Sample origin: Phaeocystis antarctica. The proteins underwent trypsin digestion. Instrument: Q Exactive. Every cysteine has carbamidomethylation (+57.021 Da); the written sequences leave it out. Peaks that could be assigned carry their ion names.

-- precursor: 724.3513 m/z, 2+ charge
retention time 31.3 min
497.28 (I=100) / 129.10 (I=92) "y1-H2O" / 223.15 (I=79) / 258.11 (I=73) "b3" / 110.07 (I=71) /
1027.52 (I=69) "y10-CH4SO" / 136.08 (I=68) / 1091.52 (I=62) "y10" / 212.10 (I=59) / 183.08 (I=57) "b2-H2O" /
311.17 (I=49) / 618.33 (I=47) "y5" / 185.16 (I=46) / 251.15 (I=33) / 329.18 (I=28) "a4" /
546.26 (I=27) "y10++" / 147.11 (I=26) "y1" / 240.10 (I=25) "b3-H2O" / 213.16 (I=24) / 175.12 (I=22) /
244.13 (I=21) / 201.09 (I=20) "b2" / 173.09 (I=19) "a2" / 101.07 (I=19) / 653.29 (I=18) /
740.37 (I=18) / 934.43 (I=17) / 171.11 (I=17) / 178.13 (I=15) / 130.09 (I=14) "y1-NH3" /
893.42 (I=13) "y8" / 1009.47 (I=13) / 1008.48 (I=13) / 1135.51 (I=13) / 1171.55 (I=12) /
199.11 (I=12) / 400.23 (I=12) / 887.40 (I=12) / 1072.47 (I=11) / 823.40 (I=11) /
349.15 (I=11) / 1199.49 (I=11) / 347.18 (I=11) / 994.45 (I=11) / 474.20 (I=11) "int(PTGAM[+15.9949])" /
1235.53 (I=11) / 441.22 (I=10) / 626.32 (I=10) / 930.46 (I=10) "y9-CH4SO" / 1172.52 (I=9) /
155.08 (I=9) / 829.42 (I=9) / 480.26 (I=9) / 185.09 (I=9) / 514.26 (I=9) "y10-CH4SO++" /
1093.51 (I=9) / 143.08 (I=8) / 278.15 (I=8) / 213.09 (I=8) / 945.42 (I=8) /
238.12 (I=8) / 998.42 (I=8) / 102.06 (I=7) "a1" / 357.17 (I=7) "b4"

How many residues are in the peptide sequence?
The peptide has 14 residues.

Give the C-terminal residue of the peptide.
The residue is lysine (K).

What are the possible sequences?
EAGVPTGAM[+15.9949]PCTLK 99%

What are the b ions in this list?
b2, b3 and b4.